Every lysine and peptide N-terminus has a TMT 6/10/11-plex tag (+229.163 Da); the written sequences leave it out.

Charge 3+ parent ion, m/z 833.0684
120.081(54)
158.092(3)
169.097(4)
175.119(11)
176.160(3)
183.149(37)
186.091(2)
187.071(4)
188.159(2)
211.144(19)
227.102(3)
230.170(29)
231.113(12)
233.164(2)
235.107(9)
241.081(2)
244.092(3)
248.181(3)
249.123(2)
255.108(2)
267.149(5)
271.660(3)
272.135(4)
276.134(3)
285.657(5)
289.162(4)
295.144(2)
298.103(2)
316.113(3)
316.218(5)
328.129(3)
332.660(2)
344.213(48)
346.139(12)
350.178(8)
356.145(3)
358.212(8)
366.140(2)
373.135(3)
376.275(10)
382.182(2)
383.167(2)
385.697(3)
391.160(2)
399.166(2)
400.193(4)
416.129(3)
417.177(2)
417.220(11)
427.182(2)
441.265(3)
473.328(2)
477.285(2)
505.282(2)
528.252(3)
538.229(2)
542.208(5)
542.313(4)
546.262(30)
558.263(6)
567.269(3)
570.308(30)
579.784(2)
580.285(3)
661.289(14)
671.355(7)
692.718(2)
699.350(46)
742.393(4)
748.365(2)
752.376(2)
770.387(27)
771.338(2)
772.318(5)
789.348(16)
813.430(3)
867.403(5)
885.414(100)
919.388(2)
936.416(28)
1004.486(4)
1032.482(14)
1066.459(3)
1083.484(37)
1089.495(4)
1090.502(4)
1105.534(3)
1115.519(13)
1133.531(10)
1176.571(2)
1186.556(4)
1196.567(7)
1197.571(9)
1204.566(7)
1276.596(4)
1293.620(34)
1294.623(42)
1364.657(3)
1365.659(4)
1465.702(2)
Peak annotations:
175.119	y1
289.162	y2
417.220	y3
546.262	y4
661.289	y5
789.348	y6
936.416	y7
1083.484	y8
1196.567	y9
1293.620	y10
1364.657	y11
1465.702	y12
344.213	b1
441.265	b2
570.308	b3
699.350	b4
770.387	b5
885.414	b6
1032.482	b7
1133.531	b8
1204.566	b9
158.092	y1-NH3
272.135	y2-NH3
400.193	y3-NH3
528.252	y4-H2O
771.338	y6-H2O
772.318	y6-NH3
919.388	y7-NH3
1066.459	y8-NH3
1276.596	y10-NH3
752.376	b5-H2O
867.403	b6-H2O
1115.519	b8-H2O
1186.556	b9-H2O
316.218	a1
542.313	a3
671.355	a4
742.393	a5
1004.486	a7
1105.534	a8
1176.571	a9
169.097	int AP
183.149	int PI-CO
187.071	int AD
211.144	int PI
227.102	int PE
231.113	int FT-H2O
244.092	int QD
249.123	int FT
267.149	int FF-CO
276.134	int FQ
295.144	int FF
298.103	int EAD-H2O
316.113	int EAD
356.145	int PEE
358.212	int PIF
373.135	int QDE
391.160	int FQD
427.182	int PEEA
505.282	int PIFF
538.229	int FFQD
542.208	int PEEAD
748.365	int PIFFQD
120.081	F immonium
230.170	tag ion
1197.571	y9 13C
1294.623	y10 13C
1365.659	y11 13C
Ranking:
  NPEEADFTAPIFFQDEQNR | 0.99
PTMs: only the fixed ones; Chemical formula: C108[13C]4H162N27[15N]O37; Precursor error: +2.9 ppm; Share of listed intensity explained: 88%; Bonds covered: 18 of 18; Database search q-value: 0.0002; Precursor neutral mass: 2496.183 Da; Order taken from the database: none

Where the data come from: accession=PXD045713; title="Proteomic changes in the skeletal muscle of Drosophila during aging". The specimen is from Drosophila melanogaster. Conditions of this sample: run type: fraction series; strain: w1118; material: thorax (skeletal muscle), male; mixed conditions: age 1 week and 8 weeks; fraction: 9. Protease used: trypsin. Spectra from Orbitrap Fusion, fragmentation method HCD.